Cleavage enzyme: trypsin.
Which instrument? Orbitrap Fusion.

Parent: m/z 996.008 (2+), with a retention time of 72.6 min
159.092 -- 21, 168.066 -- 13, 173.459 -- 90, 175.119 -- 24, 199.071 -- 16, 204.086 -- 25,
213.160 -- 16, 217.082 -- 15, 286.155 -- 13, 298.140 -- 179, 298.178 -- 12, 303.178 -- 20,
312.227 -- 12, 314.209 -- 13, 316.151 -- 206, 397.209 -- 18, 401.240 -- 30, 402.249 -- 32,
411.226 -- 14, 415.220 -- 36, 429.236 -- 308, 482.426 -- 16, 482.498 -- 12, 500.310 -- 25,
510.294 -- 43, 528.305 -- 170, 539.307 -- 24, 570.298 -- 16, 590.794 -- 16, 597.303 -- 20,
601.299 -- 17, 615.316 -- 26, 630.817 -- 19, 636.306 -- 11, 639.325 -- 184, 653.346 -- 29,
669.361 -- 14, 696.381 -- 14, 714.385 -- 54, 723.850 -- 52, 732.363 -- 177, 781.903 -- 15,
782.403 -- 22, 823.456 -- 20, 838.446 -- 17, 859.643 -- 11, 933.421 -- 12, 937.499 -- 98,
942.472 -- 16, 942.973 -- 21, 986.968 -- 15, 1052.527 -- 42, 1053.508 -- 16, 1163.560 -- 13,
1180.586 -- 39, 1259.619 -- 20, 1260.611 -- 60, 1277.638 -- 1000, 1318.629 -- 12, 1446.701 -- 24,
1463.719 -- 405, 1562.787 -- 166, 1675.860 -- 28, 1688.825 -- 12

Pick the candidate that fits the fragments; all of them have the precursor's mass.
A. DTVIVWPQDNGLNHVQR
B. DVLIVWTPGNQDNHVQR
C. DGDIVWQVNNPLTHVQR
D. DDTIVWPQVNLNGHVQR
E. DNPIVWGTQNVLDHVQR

A, i.e. DTVIVWPQDNGLNHVQR. Ion matches (b and y): 24 for A, 6 for B, 6 for C, 7 for D and 6 for E.

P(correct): 99%
Labelled peaks:
y11: 1277.638
y12: 1463.719
b4: 429.236
b3: 316.151
y11++: 639.325
b3-H2O: 298.140
y12++: 732.363
b5: 528.305
y13: 1562.787
y8: 937.499
y11-NH3: 1260.611
b6: 714.385
y12-NH3++: 723.850
b5-H2O: 510.294
y9: 1052.527
y10: 1180.586
y3: 402.249
a4: 401.240
y5: 653.346
y14: 1675.860
a5: 500.310
y12-NH3: 1446.701
y1: 175.119
y4: 539.307
y13++ iso1: 782.403
immonium W: 159.092
y2: 303.178
y7: 823.456
y11-H2O: 1259.619
y11-NH3++: 630.817
y14++: 838.446
b2-H2O: 199.071
y10++: 590.794
int VI: 213.160
b2: 217.082
y13++: 781.903
b6-H2O: 696.381
b4-H2O: 411.226
int TVI: 314.209
y2-NH3: 286.155
y10-NH3: 1163.560
b15: 1688.825
int VIV: 312.227